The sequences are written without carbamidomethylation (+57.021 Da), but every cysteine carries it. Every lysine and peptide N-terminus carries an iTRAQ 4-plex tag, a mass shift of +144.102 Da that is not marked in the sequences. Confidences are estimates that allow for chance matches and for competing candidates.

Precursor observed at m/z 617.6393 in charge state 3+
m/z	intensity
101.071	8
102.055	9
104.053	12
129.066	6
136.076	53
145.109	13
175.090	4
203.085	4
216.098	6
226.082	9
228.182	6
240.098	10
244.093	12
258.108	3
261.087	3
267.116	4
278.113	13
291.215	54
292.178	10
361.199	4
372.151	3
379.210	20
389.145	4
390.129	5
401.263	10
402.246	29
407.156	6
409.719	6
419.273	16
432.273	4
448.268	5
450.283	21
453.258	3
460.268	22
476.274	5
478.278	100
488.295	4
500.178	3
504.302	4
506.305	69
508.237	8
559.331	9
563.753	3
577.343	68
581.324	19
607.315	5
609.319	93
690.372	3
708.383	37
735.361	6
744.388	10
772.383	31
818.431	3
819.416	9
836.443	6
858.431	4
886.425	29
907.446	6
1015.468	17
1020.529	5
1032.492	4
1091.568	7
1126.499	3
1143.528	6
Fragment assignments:
- 291.215: y1 +K
- 419.273: y2 +Q
- 506.305: y3 +S
- 577.343: y4 +A
- 708.383: y5 +M
- 836.443: y6 +Q
- 292.178: b1 +F
- 379.210: b2 +S
- 478.278: b3 +V
- 609.319: b4 +M
- 772.383: b5 +Y
- 886.425: b6 +N
- 1015.468: b7 +E
- 1143.528: b8 +Q
- 401.263: y2-H2O
- 402.246: y2-NH3
- 488.295: y3-H2O
- 559.331: y4-H2O
- 690.372: y5-H2O
- 818.431: y6-H2O
- 819.416: y6-NH3
- 409.719: y6-H2O^2
- 361.199: b2-H2O
- 460.268: b3-H2O
- 1126.499: b8-NH3
- 450.283: a3
- 581.324: a4
- 744.388: a5
- 858.431: a6
- 175.090: internal-MA-CO
- 203.085: internal-MA
- 216.098: internal-SQ
- 226.082: internal-NE-H2O
- 240.098: internal-EQ-H2O
- 244.093: internal-NE
- 258.108: internal-EQ
- 278.113: internal-YN
- 372.151: internal-NEQ
- 389.145: internal-YNE-H2O
- 407.156: internal-YNE
- 101.071: imm(Q)
- 102.055: imm(E)
- 104.053: imm(M)
- 136.076: imm(Y)
- 145.109: whole tag
Putative peptide: FSVMYNEQMASQK
Estimated probability: 99%
Modifications: only the fixed ones | Mass error: +0.8 ppm | Explained intensity: 91% | From protein: UbiE1 (Tmt1a, Q1XG79) | Organism: Mus musculus

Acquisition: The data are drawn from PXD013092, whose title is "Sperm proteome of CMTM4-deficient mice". Sample species: Mus musculus. The sample: material: sperm; itraq mix: Cmtm4 knockout and wild type. Protein digestion was performed with trypsin. Measured on Q Exactive.